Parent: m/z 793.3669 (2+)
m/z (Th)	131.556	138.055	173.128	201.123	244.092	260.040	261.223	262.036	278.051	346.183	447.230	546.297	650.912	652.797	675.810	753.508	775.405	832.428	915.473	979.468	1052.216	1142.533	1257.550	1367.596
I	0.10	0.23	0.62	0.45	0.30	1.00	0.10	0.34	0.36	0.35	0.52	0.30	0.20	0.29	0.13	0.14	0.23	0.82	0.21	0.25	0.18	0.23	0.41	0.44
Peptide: TVQDYM[+15.9949]GTQVTGGGR
How sure: 99%
PTMs: oxidation on M6 | Calculated mass: 1584.7202 Da | Precursor mass error: -0.6 ppm | Bond coverage: 9 of 14 | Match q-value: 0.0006 | Source protein: GldK (gldK, Q5EGM5) | Precursor neutral mass: 1584.719 Da | Stretches of unproven order: T1-V2, T8-Q9, G12-R15
What each peak is: 173.128 [a(2)], 201.123 [b(2)], 244.092 [int QD], 346.183 [y(4)], 447.230 [y(5)], 546.297 [y(6)], 775.405 [y(8)], 832.428 [y(9)], 979.468 [y(10)], 1142.533 [y(11)], 1257.550 [y(12)], 1367.596 [y(13)-H2O]

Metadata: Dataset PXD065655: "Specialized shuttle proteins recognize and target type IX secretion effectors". The sample was sourced from Flavobacterium johnsoniae. Experimental condition: strain: CJ1827 (streptomycin-resistant derivative of ATCC 17061); material: cell lysate; medium: Casitone Yeast Extract (CYE); extract: anti-GFP co-immunoprecipitation after DSSO cross-linking. Cleaved with trypsin. Mass spectrometer used: Q Exactive Plus. Fragment m/z values are singly charged equivalents where a charge could be assigned, and as recorded otherwise.